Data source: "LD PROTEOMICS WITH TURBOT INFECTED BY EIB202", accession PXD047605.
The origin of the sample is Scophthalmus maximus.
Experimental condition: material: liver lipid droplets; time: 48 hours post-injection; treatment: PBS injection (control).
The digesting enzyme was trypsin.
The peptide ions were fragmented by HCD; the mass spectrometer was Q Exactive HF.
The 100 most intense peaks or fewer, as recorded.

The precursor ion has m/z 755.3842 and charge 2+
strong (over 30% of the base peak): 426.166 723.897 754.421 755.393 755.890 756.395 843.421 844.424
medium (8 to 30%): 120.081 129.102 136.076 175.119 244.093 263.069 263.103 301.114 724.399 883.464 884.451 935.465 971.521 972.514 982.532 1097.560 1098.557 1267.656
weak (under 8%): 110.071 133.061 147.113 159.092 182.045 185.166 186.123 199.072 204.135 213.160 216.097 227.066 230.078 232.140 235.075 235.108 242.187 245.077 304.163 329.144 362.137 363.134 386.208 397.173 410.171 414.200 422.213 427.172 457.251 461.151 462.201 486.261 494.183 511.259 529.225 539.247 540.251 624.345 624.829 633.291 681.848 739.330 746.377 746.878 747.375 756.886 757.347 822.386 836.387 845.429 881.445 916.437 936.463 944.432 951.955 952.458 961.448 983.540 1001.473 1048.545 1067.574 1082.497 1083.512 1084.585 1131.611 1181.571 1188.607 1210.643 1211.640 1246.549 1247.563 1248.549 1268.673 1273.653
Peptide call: FDYLKPIAEEER, 99%
PTMs: none
Theoretical neutral mass: 1508.7511 Da
Precursor mass error: +1.8 ppm
Explained intensity: 28%
Cleavages seen: 9 of 11
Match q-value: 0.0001
Protein: ATP synthase F(0) complex subunit e, mitochondrial (atp5mea, A0A2U9CEW7)
Taxon: Scophthalmus maximus
Observed mass: 1508.754 Da
Peak assignments: imm F at 120.081; imm Y at 136.076; y1 at 175.119; a2 at 235.108; b2 at 263.103; y2 at 304.163; y7(2+) at 422.213; b3 at 426.166; b3 13C at 427.172; y8(2+) at 486.261; a4 at 511.259; b4 at 539.247; b4 13C at 540.251; y10(2+) at 624.345; y5 at 633.291; y11(2+) at 681.848; y6 at 746.377; y6 13C at 747.375; y7 at 843.421; y7 13C at 844.424; y7 13C2 at 845.429; y8 at 971.521; y9-17 at 1067.574; y9 at 1084.585; b10-18 at 1188.607